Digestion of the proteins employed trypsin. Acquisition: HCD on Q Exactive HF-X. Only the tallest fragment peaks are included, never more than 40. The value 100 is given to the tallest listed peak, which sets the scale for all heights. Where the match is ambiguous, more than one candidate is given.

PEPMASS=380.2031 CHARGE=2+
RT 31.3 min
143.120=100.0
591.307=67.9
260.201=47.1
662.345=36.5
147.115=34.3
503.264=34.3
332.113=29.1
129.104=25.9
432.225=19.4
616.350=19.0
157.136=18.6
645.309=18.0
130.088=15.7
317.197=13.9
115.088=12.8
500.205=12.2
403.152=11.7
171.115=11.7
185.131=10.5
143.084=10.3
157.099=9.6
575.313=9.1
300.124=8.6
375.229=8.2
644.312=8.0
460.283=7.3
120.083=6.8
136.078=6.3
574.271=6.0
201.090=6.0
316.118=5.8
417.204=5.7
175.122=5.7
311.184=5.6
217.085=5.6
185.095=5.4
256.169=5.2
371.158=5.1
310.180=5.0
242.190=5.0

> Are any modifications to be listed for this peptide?
No modification to report.

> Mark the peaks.
147.12: y1+ +K
260.20: y2+ +I
460.28: y4+ +AE
575.31: y5+ +D
662.35: y6+ +S
185.10: b2+ +PS
300.12: b3+ +D
371.16: b4+ +A
500.21: b5+ +E
129.10: y1-H2O+
130.09: y1-NH3+
242.19: y2-H2O+
157.10: a2+
316.12: internal DAE
403.15: internal SDAE

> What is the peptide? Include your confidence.
PSDAEIK (prob. 0.99)